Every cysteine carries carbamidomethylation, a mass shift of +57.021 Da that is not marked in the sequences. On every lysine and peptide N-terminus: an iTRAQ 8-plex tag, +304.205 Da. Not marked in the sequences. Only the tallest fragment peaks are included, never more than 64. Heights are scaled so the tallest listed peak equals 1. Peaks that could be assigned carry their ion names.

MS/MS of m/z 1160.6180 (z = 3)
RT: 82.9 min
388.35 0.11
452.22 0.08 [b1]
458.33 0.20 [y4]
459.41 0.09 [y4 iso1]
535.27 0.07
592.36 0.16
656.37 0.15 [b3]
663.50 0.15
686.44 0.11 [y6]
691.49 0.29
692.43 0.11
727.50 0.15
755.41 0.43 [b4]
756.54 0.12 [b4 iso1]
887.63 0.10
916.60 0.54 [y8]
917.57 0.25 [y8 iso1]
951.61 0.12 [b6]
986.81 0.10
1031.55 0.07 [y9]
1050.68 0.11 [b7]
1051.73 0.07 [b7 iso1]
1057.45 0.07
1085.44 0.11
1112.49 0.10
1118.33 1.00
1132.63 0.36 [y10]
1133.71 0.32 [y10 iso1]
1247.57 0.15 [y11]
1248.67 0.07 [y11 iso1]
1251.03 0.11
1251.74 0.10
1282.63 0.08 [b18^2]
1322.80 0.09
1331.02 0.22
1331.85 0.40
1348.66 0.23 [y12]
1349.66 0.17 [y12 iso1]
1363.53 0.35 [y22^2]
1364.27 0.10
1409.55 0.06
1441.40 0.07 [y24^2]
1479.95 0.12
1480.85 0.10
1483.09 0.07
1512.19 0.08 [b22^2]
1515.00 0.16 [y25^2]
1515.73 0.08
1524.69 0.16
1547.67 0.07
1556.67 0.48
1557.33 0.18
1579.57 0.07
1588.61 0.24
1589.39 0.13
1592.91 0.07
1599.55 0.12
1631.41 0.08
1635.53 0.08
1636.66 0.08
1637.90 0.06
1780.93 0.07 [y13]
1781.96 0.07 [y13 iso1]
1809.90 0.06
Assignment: M(+15.99)FGVPVVVAM(+15.99)NAFKTDTDTELDLIGR
Match confidence: 0.99
Modifications: oxidation on M1 and oxidation on M10 | Intensity explained: 44% | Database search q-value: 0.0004 | From protein: C-1-tetrahydrofolate synthase, cytoplasmic (Mthfd1, P27653)

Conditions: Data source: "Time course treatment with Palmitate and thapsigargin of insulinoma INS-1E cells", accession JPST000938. This sample is of Rattus rattus origin. Proteins digested, iTRAQ 8-plex labelled, pooled, fractionated by liquid chromatography (fractions each run separately), analysed by LC-MS/MS on LTQ Orbitrap Velos. Conditions of this sample: material: INS-1E insulinoma cells; strain: INS-1E. Protease used: trypsin. These are CID spectra acquired on LTQ Orbitrap Velos. Low-resolution MS/MS; allow 0.5 m/z on fragment masses.